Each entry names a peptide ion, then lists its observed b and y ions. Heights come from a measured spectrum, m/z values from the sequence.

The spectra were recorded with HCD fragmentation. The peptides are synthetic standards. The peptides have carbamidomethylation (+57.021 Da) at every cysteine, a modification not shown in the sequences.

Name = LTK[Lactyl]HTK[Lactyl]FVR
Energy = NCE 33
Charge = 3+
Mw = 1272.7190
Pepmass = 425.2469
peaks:
175.119 : 55.4 [y1]
215.139 : 7.7 [b2]
274.187 : 12.6 [y2]
421.256 : 14.4 [y3]
430.243 : 62.4 [y6(2+)]
530.301 : 35.5 [y7(2+)]
580.825 : 20.2 [y8(2+)]
621.372 : 35.8 [y4]
653.362 : 1.9 [b5]
722.420 : 100.0 [y5]
859.478 : 99.1 [y6]
END

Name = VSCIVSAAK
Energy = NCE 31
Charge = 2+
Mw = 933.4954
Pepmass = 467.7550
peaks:
147.113 : 100.0 [y1]
187.108 : 30.4 [b2]
218.150 : 11.5 [y2]
289.187 : 11.7 [y3]
347.138 : 6.7 [b3]
374.705 : 13.5 [y7(2+)]
376.219 : 24.0 [y4]
418.221 : 16.7 [y8(2+)]
460.222 : 8.4 [b4]
475.287 : 48.3 [y5]
588.372 : 48.8 [y6]
646.323 : 1.7 [b6]
717.360 : 1.2 [b7]
748.402 : 50.8 [y7]
788.397 : 0.6 [b8]
835.434 : 58.3 [y8]
END

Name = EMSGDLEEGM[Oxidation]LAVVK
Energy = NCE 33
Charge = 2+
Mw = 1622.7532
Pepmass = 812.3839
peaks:
147.113 : 80.3 [y1]
246.181 : 68.0 [y2]
261.090 : 42.5 [b2]
345.250 : 46.0 [y3]
416.287 : 43.4 [y4]
529.371 : 21.6 [y5]
733.428 : 58.3 [y7]
862.470 : 63.7 [y8]
991.513 : 100.0 [y9]
1104.597 : 31.4 [y10]
1276.645 : 20.1 [y12]
1363.677 : 41.4 [y13]
END

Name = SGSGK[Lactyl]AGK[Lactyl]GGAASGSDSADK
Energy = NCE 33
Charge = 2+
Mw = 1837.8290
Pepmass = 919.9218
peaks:
145.061 : 3.7 [b2]
147.113 : 10.7 [y1]
262.140 : 9.9 [y2]
333.177 : 5.6 [y3]
420.209 : 16.3 [y4]
489.230 : 15.6 [b5]
535.236 : 4.9 [y5]
560.267 : 9.9 [b6]
622.268 : 11.4 [y6]
679.289 : 17.0 [y7]
766.321 : 33.1 [y8]
817.405 : 6.2 [b8]
837.358 : 28.8 [y9]
908.396 : 11.2 [y10]
965.417 : 23.5 [y11]
1022.439 : 100.0 [y12]
1222.555 : 19.5 [y13]
1279.576 : 56.4 [y14]
1350.613 : 60.1 [y15]
END

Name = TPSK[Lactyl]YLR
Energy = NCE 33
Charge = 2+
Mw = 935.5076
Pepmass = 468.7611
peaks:
175.119 : 100.0 [y1]
199.108 : 19.2 [b2]
286.140 : 13.0 [b3]
288.203 : 14.9 [y2]
451.266 : 72.9 [y3]
END

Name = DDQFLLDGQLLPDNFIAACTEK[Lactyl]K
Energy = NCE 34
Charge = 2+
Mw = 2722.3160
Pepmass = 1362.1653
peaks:
147.113 : 12.2 [y1]
231.061 : 20.5 [b2]
347.229 : 40.2 [y2]
359.120 : 100.0 [b3]
476.271 : 7.7 [y3]
506.188 : 89.6 [b4]
577.319 : 20.4 [y4]
619.272 : 63.7 [b5]
732.356 : 27.5 [b6]
847.383 : 8.2 [b7]
1032.463 : 10.7 [b9]
1145.547 : 19.4 [b10]
END

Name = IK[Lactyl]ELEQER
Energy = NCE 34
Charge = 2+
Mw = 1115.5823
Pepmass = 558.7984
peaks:
175.119 : 28.4 [y1]
304.162 : 9.0 [y2]
314.207 : 21.0 [b2]
432.220 : 10.0 [y3]
443.250 : 9.0 [b3]
502.256 : 9.7 [y7(2+)]
556.334 : 1.1 [b4]
561.263 : 13.9 [y4]
674.347 : 32.7 [y5]
803.389 : 100.0 [y6]
942.478 : 1.2 [b7]
1003.505 : 45.8 [y7]
END

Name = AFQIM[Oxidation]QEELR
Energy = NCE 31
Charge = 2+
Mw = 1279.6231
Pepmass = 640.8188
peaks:
175.119 : 84.7 [y1]
219.113 : 100.0 [b2]
288.203 : 46.3 [y2]
347.171 : 32.5 [b3]
411.195 : 18.5 [y6(2+)]
417.246 : 36.4 [y3]
460.255 : 3.4 [b4]
531.766 : 9.5 [y8(2+)]
546.288 : 31.5 [y4]
605.300 : 3.1 [y9(2+)]
674.347 : 20.2 [y5]
735.349 : 1.3 [b6]
821.382 : 50.8 [y6]
934.466 : 37.1 [y7]
993.435 : 2.2 [b8]
1062.525 : 16.0 [y8]
END

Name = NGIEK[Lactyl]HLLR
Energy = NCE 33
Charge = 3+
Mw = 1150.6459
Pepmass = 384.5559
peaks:
172.072 : 19.3 [b2]
175.119 : 67.5 [y1]
269.677 : 64.2 [y4(2+)]
285.156 : 2.3 [b3]
288.203 : 61.4 [y2]
369.735 : 36.8 [y5(2+)]
401.287 : 91.1 [y3]
434.256 : 15.4 [y6(2+)]
490.798 : 3.6 [y7(2+)]
519.309 : 3.8 [y8(2+)]
538.346 : 100.0 [y4]
738.462 : 25.1 [y5]
867.505 : 32.2 [y6]
END

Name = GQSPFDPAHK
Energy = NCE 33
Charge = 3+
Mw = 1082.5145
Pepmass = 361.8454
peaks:
147.113 : 17.2 [y1]
186.087 : 31.9 [b2]
226.634 : 15.5 [y4(2+)]
273.119 : 6.0 [b3]
284.148 : 1.2 [y5(2+)]
284.172 : 48.6 [y2]
355.209 : 21.5 [y3]
357.682 : 1.0 [y6(2+)]
370.172 : 1.5 [b4]
406.208 : 12.0 [y7(2+)]
449.725 : 1.1 [y8(2+)]
452.262 : 100.0 [y4]
567.289 : 16.0 [y5]
714.357 : 25.9 [y6]
811.410 : 2.7 [y7]
END